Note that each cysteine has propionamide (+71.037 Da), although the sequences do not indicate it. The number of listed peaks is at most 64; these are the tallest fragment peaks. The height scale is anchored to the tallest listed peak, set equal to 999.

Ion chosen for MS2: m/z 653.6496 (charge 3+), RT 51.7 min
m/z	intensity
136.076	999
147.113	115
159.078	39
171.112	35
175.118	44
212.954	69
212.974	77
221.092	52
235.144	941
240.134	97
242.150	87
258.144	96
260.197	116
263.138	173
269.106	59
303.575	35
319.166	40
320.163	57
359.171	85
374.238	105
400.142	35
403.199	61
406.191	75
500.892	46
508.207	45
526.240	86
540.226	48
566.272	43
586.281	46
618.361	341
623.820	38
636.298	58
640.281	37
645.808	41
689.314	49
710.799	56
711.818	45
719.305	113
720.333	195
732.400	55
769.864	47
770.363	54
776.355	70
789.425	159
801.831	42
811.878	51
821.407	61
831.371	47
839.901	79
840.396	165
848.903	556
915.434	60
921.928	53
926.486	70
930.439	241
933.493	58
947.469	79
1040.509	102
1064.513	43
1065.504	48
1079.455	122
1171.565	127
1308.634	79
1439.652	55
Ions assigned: 147.113 [y1] | 260.197 [y2] | 374.238 [y3] | 618.361 [y5] | 732.400 [y6] | 789.425 [y7] | 926.486 [y8] | 1040.509 [y9] | 1171.565 [y10] | 586.281 [y10 2+] | 1308.634 [y11] | 1439.652 [y12] | 720.333 [y12 2+] | 769.864 [y13 2+] | 848.903 [y15 2+] | 566.272 [y15 3+] | 930.439 [y16 2+] | 263.138 [b2] | 320.163 [b3] | 711.818 [y12-NH3 2+] | 811.878 [y14-NH3 2+] | 839.901 [y15-H2O 2+] | 840.396 [y15-NH3 2+] | 921.928 [y16-NH3 2+] | 403.199 [b4-H2O] | 770.363 [b7-H2O] | 235.144 [a2] | 159.078 [internal-GT] | 221.092 [internal-YG] | 240.134 [internal-GTV-H2O] | 258.144 [internal-GTV] | 269.106 [internal-MH] | 359.171 [internal-NPF] | 136.076 [imm Y]
Assignment: VYGTVMHMNHGNPFNLK
Reliability: firm
PTMs: none
Formula: C87H131N25O23S2
Theoretical neutral mass: 1957.9291 Da
Precursor error: -1.1 ppm
Explained intensity: 76%
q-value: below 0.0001
Measured neutral mass: 1957.927 Da
Order not shown by the fragments: P13-F14

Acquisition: The sample material stems from Bos taurus. Sample conditions: strain: German Holstein; material: kidney cortex and medulla; medium: total mixed ration, 15% crude protein. The protease used was trypsin. The instrument in this experiment was Q Exactive HF.